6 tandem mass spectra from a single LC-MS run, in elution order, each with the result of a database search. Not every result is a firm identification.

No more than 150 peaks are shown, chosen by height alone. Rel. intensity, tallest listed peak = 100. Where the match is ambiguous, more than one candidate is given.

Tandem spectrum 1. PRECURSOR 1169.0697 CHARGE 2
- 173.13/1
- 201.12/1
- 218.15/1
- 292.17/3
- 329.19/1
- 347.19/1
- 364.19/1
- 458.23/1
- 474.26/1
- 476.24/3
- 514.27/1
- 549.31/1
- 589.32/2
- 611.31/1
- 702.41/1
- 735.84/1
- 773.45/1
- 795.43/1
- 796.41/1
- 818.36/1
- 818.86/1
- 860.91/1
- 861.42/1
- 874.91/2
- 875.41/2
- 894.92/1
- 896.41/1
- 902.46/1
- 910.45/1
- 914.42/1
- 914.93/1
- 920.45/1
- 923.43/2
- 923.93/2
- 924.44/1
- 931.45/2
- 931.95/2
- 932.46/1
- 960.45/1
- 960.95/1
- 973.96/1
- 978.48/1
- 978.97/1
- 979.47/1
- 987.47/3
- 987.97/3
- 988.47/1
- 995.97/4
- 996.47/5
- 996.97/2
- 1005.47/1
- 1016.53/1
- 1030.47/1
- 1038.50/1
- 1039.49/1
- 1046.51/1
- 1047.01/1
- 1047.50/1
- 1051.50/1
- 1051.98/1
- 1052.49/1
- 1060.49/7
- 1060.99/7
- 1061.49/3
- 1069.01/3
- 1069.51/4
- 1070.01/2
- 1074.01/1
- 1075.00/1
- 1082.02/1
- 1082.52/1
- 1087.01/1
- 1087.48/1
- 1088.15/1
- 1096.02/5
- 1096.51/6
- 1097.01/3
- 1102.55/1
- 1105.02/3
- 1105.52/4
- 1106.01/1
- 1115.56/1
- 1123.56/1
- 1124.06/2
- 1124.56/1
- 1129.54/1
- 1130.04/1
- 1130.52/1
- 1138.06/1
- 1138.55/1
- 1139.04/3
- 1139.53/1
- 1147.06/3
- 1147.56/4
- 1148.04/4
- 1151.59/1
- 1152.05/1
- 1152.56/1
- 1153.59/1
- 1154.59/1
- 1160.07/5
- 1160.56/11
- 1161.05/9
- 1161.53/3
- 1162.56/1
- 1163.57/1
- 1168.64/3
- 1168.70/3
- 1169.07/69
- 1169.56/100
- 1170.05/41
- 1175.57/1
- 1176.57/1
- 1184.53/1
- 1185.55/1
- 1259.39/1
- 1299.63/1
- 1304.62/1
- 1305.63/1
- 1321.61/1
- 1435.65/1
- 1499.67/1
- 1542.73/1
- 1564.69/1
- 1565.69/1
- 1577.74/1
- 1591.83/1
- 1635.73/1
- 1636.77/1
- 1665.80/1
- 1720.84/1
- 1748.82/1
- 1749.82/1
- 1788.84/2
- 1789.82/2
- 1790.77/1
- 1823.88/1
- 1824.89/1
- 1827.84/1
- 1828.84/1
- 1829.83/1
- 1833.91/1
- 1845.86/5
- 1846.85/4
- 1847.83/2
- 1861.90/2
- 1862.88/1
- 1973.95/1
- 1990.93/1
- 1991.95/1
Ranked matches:
1) TVYKGPNC(+57.02)IEHNEALLEEAK, carrying a sodium ion in place of a proton (+21.982 Da) at an undetermined site (90%)
Assignments:
* 1169.07 = precursor 2+
* 1160.56 = precursor-NH3 2+
* 1060.49 = b18 2+
* 1060.99 = b18 2+ isotope
* 1096.51 = b19 2+ isotope
* 1160.07 = precursor-H2O 2+
* 1096.02 = b19 2+
* 996.47 = b17 2+ isotope
* 1845.86 = y16
* 995.97 = b17 2+
* 1069.51 = y18 2+ isotope
* 987.97 = y17 2+ isotope
* 1069.01 = y18 2+
* 292.17 = int YK
* 987.47 = y17 2+
* 476.24 = y4
* 1097.01 = b19 2+ 2nd isotope
* 1061.49 = b18 2+ 2nd isotope
* 589.32 = y5
* 923.43 = y16 2+
* 931.45 = b16 2+
* 1788.84 = y15
* 923.93 = y16 2+ isotope
* 874.91 = b15 2+
* 931.95 = b16 2+ isotope
* 996.97 = b17 2+ 2nd isotope
* 875.41 = b15 2+ isotope
* 1070.01 = y18 2+ 2nd isotope
* 1861.90 = b16
* 201.12 = b2
* 988.47 = y17 2+ 2nd isotope
* 818.36 = b14 2+
* 1184.53 = b10
* 773.45 = y7
* 1748.82 = b15
* 702.41 = y6
* 549.31 = b5
* 1749.82 = b15 isotope
* 1153.59 = y10
* 1991.95 = b17 isotope
* 1051.98 = b18-NH3 2+
* 818.86 = b14 2+ isotope
* 347.19 = y3
* 329.19 = y3-H2O
* 1564.69 = b13
* 1990.93 = b17
* 218.15 = y2
* 1052.49 = b18-NH3 2+ isotope
* 1304.62 = y11
* 173.13 = a2
* 1016.53 = y9
* 1635.73 = b14
* 364.19 = b3
* 1828.84 = y16-NH3
* 1051.50 = b18-H2O 2+
* 458.23 = y4-H2O
* 1154.59 = y10 isotope
* 1321.61 = b11
* 914.93 = y16-H2O 2+ isotope
* 1435.65 = b12
* 1829.83 = y16-NH3 isotope
* 1827.84 = y16-H2O
* 894.92 = y15 2+
* 1087.01 = b19-H2O 2+
* 920.45 = b8
* 1305.63 = y11 isotope
* 914.42 = y16-H2O 2+
* 1833.91 = a16
* 1565.69 = b13 isotope
* 1577.74 = y13
* 1973.95 = y17
* 978.48 = y17-H2O 2+

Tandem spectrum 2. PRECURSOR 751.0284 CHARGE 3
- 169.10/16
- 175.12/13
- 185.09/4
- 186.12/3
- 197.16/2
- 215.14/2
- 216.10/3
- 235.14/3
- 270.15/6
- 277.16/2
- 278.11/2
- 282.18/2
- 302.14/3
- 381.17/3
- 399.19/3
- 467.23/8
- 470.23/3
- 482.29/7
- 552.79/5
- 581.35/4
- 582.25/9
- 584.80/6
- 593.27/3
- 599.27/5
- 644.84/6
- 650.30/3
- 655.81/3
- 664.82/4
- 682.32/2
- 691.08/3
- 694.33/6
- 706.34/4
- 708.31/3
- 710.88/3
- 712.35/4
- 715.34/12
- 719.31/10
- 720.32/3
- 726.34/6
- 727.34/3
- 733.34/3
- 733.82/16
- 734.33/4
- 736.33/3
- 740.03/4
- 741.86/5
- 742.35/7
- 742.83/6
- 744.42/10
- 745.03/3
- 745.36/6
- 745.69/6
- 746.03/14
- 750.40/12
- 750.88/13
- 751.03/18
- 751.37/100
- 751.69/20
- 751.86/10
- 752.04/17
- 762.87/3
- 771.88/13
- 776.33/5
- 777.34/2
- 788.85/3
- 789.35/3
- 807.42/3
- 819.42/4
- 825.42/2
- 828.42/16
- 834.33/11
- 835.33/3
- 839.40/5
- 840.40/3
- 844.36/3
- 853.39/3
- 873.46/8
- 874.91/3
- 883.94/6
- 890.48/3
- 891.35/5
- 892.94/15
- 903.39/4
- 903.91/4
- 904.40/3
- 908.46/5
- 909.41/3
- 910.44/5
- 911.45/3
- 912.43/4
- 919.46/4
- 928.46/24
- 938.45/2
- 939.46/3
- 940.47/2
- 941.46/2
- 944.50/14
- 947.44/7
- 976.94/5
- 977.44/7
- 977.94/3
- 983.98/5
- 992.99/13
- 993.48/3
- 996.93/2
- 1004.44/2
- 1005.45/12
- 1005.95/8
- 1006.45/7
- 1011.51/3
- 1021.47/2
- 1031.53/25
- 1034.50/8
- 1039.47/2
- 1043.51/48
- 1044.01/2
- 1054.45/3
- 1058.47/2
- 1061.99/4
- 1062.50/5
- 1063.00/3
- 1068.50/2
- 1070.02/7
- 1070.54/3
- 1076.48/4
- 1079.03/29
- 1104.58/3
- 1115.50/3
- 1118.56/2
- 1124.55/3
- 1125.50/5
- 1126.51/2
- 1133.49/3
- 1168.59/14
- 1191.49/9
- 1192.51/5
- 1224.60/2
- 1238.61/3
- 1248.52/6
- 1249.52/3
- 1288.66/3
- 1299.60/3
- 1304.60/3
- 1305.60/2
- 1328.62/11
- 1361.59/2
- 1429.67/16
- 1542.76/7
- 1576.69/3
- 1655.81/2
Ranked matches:
1) KLGFTQSQIDE(+57.02)IDHDYER (55%)
2) KLGFTQSQID(+57.02)EIDHDYER (15%)
3) anything else (30%)
The fragments leave the site open.
Assignments (top candidate):
* 751.03 = precursor 3+
* 892.94 = b15 2+
* 746.03 = precursor-NH3 3+ 2nd isotope
* 175.12 = y1
* 1005.45 = y16 2+
* 834.33 = y6
* 719.31 = y5
* 582.25 = y4
* 1005.95 = y16 2+ isotope
* 467.23 = y3
* 1006.45 = y16 2+ 2nd isotope
* 947.44 = y7
* 977.44 = y15 2+ isotope
* 745.69 = precursor-NH3 3+ isotope
* 745.36 = precursor-NH3 3+
* 1248.52 = y9
* 883.94 = b15-H2O 2+
* 1062.50 = y17 2+ isotope
* 976.94 = y15 2+
* 1061.99 = y17 2+
* 903.39 = y14 2+
* 720.32 = y5 isotope
* 1249.52 = y9 isotope
* 789.35 = y12 2+ isotope
* 788.85 = y12 2+
* 890.48 = b8
* 1063.00 = y17 2+ 2nd isotope
* 736.33 = y11-H2O 2+
* 977.94 = y15 2+ 2nd isotope
* 1133.49 = y8
* 844.36 = y13-NH3 2+
* 745.03 = precursor-H2O 3+
* 1576.69 = y12
* 996.93 = y16-NH3 2+
* 282.18 = b3-NH3
* 1361.59 = y10

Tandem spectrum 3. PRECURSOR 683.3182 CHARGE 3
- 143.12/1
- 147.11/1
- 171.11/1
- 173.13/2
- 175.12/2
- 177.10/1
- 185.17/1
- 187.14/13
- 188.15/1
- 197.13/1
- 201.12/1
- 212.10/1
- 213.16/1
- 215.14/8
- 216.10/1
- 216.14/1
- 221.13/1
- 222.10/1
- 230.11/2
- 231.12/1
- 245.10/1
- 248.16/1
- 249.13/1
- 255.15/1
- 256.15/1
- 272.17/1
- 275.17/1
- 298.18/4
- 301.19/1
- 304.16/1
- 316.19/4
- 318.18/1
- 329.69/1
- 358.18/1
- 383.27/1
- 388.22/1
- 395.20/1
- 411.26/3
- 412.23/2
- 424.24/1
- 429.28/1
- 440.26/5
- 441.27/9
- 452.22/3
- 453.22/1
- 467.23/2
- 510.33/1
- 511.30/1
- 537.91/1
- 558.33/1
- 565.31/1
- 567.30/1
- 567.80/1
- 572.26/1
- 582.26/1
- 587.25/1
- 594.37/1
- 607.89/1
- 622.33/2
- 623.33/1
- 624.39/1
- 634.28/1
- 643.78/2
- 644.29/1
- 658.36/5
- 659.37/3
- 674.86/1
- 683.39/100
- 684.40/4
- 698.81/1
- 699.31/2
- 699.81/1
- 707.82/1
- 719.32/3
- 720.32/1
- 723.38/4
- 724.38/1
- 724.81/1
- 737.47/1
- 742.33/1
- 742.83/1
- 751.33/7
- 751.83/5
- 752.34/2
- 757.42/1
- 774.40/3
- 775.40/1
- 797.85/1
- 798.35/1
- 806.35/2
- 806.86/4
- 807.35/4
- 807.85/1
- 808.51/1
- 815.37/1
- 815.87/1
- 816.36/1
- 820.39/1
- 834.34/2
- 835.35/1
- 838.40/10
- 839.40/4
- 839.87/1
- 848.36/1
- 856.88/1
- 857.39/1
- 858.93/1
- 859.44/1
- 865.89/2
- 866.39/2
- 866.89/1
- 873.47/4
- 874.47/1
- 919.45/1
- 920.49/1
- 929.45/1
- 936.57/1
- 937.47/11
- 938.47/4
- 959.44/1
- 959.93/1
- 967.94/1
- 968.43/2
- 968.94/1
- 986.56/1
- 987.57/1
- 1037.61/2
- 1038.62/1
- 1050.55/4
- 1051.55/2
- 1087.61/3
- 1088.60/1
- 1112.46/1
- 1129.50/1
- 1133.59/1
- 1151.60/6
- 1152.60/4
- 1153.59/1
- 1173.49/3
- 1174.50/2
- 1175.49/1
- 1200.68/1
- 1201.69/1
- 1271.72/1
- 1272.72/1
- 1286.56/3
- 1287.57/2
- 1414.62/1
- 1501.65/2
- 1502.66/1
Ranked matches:
1) LGFTQSQID(-18.01)EIDHDYER (60%)
2) LGFTQSQIDE(-18.01)IDHDYER (25%)
The fragments leave the site open.
Assignments (top candidate):
* 751.33 = y12 2+
* 751.83 = y12 2+ isotope
* 806.86 = y13-NH3 2+
* 807.35 = y13-NH3 2+ isotope
* 1173.49 = y9
* 1286.56 = y10
* 719.32 = y5
* 834.34 = y6
* 699.31 = y11-NH3 2+
* 866.39 = y14 2+ isotope
* 467.23 = y3
* 175.12 = y1
* 643.78 = y10 2+
* 865.89 = y14 2+
* 1174.50 = y9 isotope
* 752.34 = y12 2+ 2nd isotope
* 1287.57 = y10 isotope
* 968.43 = y16 2+ isotope
* 1501.65 = y12
* 806.35 = y13-H2O 2+
* 967.94 = y16 2+
* 582.26 = y4
* 807.85 = y13-NH3 2+ 2nd isotope
* 171.11 = b2
* 866.89 = y14 2+ 2nd isotope
* 815.37 = y13 2+
* 1502.66 = y12 isotope
* 835.35 = y6 isotope
* 815.87 = y13 2+ isotope
* 707.82 = y11 2+
* 699.81 = y11-NH3 2+ isotope
* 720.32 = y5 isotope
* 698.81 = y11-H2O 2+
* 856.88 = y14-H2O 2+
* 318.18 = b3
* 1414.62 = y11
* 742.33 = y12-H2O 2+
* 857.39 = y14-NH3 2+
* 143.12 = a2
* 968.94 = y16 2+ 2nd isotope
* 742.83 = y12-H2O 2+ isotope
* 587.25 = y9 2+
* 1175.49 = y9 2nd isotope
* 304.16 = y2

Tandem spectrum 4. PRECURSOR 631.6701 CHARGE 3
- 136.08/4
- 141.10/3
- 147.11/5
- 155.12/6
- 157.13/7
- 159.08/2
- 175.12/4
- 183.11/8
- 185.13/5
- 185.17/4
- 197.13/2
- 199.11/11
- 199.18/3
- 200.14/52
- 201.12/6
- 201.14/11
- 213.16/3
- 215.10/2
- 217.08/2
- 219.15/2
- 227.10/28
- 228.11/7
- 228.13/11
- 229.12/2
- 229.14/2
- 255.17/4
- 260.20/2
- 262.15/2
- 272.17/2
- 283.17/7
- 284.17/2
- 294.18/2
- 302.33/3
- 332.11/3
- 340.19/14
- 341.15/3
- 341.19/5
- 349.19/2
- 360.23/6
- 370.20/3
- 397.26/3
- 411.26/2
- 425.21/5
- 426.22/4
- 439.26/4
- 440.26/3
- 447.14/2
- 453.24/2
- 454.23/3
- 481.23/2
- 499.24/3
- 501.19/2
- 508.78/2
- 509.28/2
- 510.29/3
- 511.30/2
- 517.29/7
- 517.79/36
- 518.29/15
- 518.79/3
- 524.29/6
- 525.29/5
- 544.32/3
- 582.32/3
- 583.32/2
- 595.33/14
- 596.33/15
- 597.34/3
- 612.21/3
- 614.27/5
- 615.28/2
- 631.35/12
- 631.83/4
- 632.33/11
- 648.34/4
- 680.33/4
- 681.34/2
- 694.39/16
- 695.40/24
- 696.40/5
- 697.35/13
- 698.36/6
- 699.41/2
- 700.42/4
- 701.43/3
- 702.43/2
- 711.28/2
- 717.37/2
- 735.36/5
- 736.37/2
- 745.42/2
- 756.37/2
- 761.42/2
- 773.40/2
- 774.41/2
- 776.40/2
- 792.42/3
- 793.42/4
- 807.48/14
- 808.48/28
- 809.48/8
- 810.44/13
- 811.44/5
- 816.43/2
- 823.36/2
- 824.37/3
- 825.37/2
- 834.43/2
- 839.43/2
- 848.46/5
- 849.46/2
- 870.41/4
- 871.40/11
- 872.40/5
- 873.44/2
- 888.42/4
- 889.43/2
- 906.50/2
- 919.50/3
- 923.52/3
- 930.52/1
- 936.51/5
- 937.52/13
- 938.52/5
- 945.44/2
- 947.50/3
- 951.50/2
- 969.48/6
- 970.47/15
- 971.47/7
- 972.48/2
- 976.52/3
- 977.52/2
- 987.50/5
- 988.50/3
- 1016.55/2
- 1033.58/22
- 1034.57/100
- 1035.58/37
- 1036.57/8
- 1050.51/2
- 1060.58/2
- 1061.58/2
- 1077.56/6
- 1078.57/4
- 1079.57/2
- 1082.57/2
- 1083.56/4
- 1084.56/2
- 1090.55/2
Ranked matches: not identified

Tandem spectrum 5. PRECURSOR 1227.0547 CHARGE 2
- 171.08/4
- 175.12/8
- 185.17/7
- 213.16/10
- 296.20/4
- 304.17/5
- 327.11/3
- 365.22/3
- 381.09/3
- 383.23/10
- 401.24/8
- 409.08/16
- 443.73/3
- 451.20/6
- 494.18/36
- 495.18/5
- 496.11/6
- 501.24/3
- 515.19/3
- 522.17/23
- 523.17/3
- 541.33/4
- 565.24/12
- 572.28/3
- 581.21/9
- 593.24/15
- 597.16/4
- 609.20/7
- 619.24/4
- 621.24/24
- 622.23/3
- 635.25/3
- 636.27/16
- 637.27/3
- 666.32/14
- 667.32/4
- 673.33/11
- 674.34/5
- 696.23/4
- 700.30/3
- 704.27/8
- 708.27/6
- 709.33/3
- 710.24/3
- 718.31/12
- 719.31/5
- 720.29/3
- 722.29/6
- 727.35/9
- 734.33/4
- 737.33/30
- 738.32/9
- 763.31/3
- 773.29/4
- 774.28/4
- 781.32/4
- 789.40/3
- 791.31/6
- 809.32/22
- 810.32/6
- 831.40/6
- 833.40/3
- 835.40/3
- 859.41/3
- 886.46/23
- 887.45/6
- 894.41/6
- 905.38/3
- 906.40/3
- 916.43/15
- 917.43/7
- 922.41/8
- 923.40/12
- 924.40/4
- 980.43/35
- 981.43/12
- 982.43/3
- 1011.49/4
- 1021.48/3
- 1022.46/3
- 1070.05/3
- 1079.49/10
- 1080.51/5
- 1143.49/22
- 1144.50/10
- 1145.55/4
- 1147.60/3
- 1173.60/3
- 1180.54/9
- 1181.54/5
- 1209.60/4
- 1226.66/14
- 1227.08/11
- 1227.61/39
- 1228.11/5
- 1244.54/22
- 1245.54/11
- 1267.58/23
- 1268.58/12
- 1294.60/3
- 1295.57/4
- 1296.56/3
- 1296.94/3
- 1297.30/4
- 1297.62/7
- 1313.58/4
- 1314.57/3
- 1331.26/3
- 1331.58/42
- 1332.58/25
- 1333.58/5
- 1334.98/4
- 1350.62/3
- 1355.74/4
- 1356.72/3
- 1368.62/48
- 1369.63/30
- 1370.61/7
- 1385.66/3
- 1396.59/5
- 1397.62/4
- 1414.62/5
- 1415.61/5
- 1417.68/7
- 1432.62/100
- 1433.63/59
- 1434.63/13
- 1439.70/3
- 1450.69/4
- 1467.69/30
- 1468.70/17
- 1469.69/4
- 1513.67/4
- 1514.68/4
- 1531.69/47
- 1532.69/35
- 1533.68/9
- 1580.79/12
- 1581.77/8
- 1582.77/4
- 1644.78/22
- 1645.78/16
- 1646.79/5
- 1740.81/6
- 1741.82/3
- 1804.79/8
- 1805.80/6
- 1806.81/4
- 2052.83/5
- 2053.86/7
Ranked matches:
1) LVTSPC(+47.98)C(+57.02)IVTSTYGWTANM(+15.99)ER (90%)
Modified residues: trioxidation on C6, carbamidomethylation on C7 and oxidation on M19
Precursor error: +9.8 ppm
Assignments:
* 1432.62 = y12
* 1433.63 = y12 isotope
* 1368.62 = y12-CH4SO
* 1531.69 = y13
* 1331.58 = y11
* 980.43 = y8
* 1532.69 = y13 isotope
* 1467.69 = y13-CH4SO
* 737.33 = y6
* 1369.63 = y12-CH4SO isotope
* 1332.58 = y11 isotope
* 621.24 = int PC(+47.98)C(+57.02)IV
* 522.17 = int PC(+47.98)C(+57.02)I
* 1644.78 = y14
* 809.32 = b7
* 1143.49 = y9
* 1244.54 = y10
* 1468.70 = y13-CH4SO isotope
* 636.27 = y5
* 1645.78 = y14 isotope
* 409.08 = int PC(+47.98)C(+57.02)
* 916.43 = y8-CH4SO
* 1434.63 = y12 2nd isotope
* 565.24 = y4
* 981.43 = y8 isotope
* 923.40 = y7
* 1245.54 = y10 isotope
* 673.33 = y6-CH4SO
* 1144.50 = y9 isotope
* 1079.49 = y9-CH4SO
* 213.16 = b2
* 383.23 = b4-H2O
* 1533.68 = y13 2nd isotope
* 1180.54 = y10-CH4SO
* 401.24 = b4
* 922.41 = b8
* 1804.79 = y15
* 175.12 = y1
* 185.17 = a2
* 1805.80 = y15 isotope
* 451.20 = y3
* 1740.81 = y15-CH4SO
* 791.31 = b7-H2O
* 810.32 = b7 isotope
* 722.29 = int PC(+47.98)C(+57.02)IVT
* 496.11 = int SPC(+47.98)C(+57.02)
* 894.41 = a8
* 1181.54 = y10-CH4SO isotope
* 2052.83 = y17
* 1333.58 = y11 2nd isotope
* 1646.79 = y14 2nd isotope
* 1414.62 = y12-H2O
* 1415.61 = y12-H2O isotope
* 304.17 = y2
* 674.34 = y6-CH4SO isotope
* 296.20 = b3-H2O
* 924.40 = y7 isotope
* 781.32 = a7
* 1513.67 = y13-H2O
* 1806.81 = y15 2nd isotope
* 1313.58 = y11-H2O
* 1514.68 = y13-H2O isotope
* 523.17 = int PC(+47.98)C(+57.02)I isotope
* 572.28 = y5-CH4SO
* 859.41 = y7-CH4SO
* 1021.48 = b9
* 982.43 = y8 2nd isotope
* 1741.82 = y15-CH4SO isotope
* 1314.57 = y11-H2O isotope
* 720.29 = y6-NH3

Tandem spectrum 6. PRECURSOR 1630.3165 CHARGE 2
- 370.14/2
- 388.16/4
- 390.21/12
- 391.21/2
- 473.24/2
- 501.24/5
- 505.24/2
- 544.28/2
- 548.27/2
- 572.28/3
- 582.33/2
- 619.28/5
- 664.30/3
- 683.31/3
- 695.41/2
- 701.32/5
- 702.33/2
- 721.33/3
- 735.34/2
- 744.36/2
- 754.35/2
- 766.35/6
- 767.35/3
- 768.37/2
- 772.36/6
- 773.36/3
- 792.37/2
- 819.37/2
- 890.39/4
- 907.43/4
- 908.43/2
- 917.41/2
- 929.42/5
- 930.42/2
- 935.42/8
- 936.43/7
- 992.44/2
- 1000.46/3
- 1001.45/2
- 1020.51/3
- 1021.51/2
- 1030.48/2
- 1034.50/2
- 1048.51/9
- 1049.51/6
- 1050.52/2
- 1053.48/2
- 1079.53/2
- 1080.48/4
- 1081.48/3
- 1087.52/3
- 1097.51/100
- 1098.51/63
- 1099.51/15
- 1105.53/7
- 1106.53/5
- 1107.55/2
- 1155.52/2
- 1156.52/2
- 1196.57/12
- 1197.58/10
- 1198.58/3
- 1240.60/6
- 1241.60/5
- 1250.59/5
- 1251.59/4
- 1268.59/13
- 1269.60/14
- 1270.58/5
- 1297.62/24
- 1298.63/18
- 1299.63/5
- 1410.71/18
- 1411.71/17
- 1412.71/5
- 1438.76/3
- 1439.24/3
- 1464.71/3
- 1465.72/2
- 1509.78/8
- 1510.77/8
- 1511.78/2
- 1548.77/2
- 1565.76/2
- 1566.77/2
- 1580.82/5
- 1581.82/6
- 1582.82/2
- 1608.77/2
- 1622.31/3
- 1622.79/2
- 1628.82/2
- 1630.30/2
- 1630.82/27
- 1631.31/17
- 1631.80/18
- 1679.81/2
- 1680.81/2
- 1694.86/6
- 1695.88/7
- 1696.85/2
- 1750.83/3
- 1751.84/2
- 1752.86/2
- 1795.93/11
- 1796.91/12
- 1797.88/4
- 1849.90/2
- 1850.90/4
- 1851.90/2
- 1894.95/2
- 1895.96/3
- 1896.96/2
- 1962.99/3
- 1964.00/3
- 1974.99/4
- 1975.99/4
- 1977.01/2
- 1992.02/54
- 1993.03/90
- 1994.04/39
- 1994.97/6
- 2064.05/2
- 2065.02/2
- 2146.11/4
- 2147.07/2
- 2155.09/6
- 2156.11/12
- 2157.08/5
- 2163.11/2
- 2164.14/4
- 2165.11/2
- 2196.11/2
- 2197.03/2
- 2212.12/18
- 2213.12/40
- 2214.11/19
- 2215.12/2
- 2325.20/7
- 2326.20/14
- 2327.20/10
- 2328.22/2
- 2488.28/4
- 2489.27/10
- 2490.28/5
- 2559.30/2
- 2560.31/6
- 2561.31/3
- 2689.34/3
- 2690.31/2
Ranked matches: no confident match

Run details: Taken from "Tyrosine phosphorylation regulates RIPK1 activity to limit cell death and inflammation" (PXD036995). Species of origin: Homo sapiens. The study asks how tyrosine phosphorylation of RIPK1 regulates TNF-induced cell death and inflammation. For the proteomics part, Flag-tagged human RIPK1 was overexpressed in HEK293T cells and immunoprecipitated to identify associated proteins, including candidate kinases, by LC-MS/MS of excised gel bands. Enzymatic digestion was performed using trypsin. Mass spectrometer Orbitrap Fusion, fragmentation HCD.